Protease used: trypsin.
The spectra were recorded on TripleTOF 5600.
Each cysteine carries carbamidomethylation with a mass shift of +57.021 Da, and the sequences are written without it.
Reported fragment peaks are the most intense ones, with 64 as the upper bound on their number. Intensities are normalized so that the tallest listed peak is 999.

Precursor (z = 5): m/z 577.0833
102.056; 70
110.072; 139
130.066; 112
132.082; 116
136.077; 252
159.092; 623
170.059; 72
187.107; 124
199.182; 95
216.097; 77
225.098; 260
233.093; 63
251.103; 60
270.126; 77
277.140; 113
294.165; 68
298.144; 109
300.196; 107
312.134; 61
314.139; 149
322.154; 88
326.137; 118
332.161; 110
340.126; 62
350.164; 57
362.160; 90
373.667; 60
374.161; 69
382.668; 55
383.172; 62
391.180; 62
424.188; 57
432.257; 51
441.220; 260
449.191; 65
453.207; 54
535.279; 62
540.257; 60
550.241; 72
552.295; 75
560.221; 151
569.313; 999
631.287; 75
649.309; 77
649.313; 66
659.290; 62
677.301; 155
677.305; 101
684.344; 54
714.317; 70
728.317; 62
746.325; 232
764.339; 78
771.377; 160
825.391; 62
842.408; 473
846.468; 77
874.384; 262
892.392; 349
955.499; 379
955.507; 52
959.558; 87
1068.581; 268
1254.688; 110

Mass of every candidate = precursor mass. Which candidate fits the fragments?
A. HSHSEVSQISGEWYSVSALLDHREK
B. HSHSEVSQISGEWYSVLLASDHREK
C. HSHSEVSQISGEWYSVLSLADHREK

The peptide is HSHSEVSQISGEWYSVLLASDHREK (B). Matches among the b and y ions: 13 for A, 16 for B and 14 for C.

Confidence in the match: 0.99
Peak labels:
m/z 432.257: y(3) +REK
m/z 569.313: y(4) +H
m/z 684.344: y(5) +D
m/z 771.377: y(6) +S
m/z 842.408: y(7) +A
m/z 955.499: y(8) +L
m/z 1068.581: y(9) +L
m/z 1254.688: y(11) +SV
m/z 535.279: y(13)+++ +WY
m/z 225.098: b(2) +HS
m/z 362.160: b(3) +H
m/z 449.191: b(4) +S
m/z 677.301: b(6) +EV
m/z 764.339: b(7) +S
m/z 382.668: b(7)++
m/z 892.392: b(8) +Q
m/z 130.066: y(2)-NH3++
m/z 552.295: y(4)-NH3
m/z 825.391: y(7)-NH3
m/z 216.097: b(4)-H2O++
m/z 560.221: b(5)-H2O
m/z 659.290: b(6)-H2O
m/z 746.325: b(7)-H2O
m/z 373.667: b(7)-H2O++
m/z 874.384: b(8)-H2O
m/z 649.309: a(6)
m/z 187.107: internal VS
m/z 233.093: internal YS-H2O
m/z 251.103: internal YS
m/z 294.165: internal HR
m/z 340.126: internal SDH
m/z 453.207: internal HSEV
m/z 102.056: immonium E
m/z 110.072: immonium H
m/z 136.077: immonium Y
m/z 159.092: immonium W